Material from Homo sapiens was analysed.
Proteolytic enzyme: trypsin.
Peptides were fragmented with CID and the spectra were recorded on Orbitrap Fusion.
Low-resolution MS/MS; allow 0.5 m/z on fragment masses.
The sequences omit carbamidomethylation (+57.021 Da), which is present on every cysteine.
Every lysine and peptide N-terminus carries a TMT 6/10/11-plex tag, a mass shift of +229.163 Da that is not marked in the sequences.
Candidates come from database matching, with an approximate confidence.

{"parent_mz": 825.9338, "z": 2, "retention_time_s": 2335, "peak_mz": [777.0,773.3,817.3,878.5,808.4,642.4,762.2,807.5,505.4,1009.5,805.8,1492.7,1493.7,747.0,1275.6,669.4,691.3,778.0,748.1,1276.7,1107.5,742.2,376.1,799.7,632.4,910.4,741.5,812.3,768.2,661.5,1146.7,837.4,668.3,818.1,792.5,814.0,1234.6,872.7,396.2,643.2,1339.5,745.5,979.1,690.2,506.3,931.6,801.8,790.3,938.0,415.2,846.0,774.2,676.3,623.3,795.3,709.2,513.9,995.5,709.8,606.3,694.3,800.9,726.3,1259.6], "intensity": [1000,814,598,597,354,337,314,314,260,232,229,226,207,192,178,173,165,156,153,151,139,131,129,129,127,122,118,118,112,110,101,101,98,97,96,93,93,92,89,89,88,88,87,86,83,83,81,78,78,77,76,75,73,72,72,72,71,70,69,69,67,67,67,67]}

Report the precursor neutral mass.
It is 1649.853 Da, since (m/z − 1.00728) × 2 gives that value.

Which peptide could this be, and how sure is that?
GQENDHVHEK
How sure: confident
Alternative assignments: none in contention

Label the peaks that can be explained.
415.2 is b2, 505.4 is y2 or b7(2+), 642.4 is y3, 643.2 is y3 isotope, 741.5 is y4, 773.3 is b5, 774.2 is b5 isotope, 817.3 is precursor-H2O(2+), 878.5 is y5, 910.4 is b6, 1009.5 is b7, 1107.5 is y7, 1146.7 is b8, 1275.6 is b9, 1276.7 is b9 isotope

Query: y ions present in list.
y3, y4, y5 and y7.

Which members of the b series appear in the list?
b2, b5, b6, b7, b8 and b9.